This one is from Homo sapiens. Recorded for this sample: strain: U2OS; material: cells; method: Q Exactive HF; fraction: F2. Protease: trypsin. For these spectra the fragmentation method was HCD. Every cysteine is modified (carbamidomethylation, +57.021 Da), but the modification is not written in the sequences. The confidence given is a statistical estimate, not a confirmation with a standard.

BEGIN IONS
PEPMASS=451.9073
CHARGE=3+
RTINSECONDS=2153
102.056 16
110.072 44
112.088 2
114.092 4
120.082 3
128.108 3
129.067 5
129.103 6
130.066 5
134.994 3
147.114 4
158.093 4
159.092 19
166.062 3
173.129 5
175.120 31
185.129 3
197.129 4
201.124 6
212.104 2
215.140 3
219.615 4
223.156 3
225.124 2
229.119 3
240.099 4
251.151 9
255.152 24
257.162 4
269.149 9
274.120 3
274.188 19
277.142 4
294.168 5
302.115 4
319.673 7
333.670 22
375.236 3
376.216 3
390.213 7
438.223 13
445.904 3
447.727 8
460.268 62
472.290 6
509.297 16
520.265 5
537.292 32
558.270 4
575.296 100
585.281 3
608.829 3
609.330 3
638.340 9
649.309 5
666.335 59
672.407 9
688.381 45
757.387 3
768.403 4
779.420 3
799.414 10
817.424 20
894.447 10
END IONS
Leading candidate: HRSGVELDWVR (prob. 0.99)
PTMs: none | Molecular formula: C59H92N20O17 | Calculated mass: 1352.6949 Da | Precursor error: +3.8 ppm | Backbone bonds with an ion: 9 of 10 | Taxon: Homo sapiens | Measured neutral mass: 1352.700 Da | Order taken from the database: S3-G4
Fragment matches:
y1: 175.120
y2: 274.188
y3: 460.268
y4: 575.296
y5: 688.381
y6: 817.424
y10^2+: 608.829
b2: 294.168
b4: 438.223
b4^2+: 219.615
b5: 537.292
b5^2+: 269.149
b6: 666.335
b6^2+: 333.670
b7: 779.420
b7^2+: 390.213
b8: 894.447
b8^2+: 447.727
y1-NH3: 158.093
y2-NH3: 257.162
y4-NH3: 558.270
y6-H2O: 799.414
b2-NH3: 277.142
b5-NH3: 520.265
b6-NH3: 649.309
a5: 509.297
a6: 638.340
precursor-H2O^3+: 445.904
int. VE-CO: 201.124
int. VE: 229.119
int. DW-CO: 274.120
int. DW: 302.115
imm E: 102.056
imm H: 110.072
imm R-NH3: 112.088
imm W: 159.092
y10^2+ 13C: 609.330